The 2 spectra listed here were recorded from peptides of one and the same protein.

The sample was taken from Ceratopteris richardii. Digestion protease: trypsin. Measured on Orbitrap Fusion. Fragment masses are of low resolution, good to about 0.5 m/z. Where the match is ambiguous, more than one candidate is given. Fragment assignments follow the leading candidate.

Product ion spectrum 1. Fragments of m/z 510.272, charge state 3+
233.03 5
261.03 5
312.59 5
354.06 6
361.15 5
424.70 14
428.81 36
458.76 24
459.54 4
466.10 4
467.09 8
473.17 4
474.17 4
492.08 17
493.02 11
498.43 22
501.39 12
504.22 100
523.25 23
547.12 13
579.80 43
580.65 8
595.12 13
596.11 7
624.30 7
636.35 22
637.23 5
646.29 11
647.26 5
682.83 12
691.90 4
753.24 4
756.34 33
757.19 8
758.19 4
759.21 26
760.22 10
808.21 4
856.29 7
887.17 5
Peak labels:
624.30: y5
753.24: y6 +E
458.76: y7^2+ +Y
523.25: y8^2+ +E
579.80: y9^2+ +L
636.35: y10^2+ +I
424.70: y10^3+
682.83: b11-H2O^2+
504.22: p-H2O^3+
Candidates, best first:
#1 QEILEYELNLHK | 0.99

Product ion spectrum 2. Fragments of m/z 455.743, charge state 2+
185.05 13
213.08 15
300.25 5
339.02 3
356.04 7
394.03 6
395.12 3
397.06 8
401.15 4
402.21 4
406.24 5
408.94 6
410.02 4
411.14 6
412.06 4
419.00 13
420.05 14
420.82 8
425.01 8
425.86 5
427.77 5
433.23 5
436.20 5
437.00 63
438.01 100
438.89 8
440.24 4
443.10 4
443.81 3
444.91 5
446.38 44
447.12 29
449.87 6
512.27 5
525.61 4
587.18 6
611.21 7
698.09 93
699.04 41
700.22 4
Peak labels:
425.01: y3 +SYR
611.21: y4 +W
698.09: y5 +S
213.08: b2 +VI
300.25: b3 +S
397.06: y6-H2O^2+
185.05: a2
446.38: p-H2O^2+
699.04: y5 M+1
Candidates, best first:
#1 VISWSYR | 0.90

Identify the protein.
Pesticidal crystal protein domain-containing protein (KP509_17G043800, A0A8T2STV0).

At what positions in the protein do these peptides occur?
QEILEYELNLHK (71-82), VISWSYR (427-433).

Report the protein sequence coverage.
4% of the sequence (19 out of 457 residues).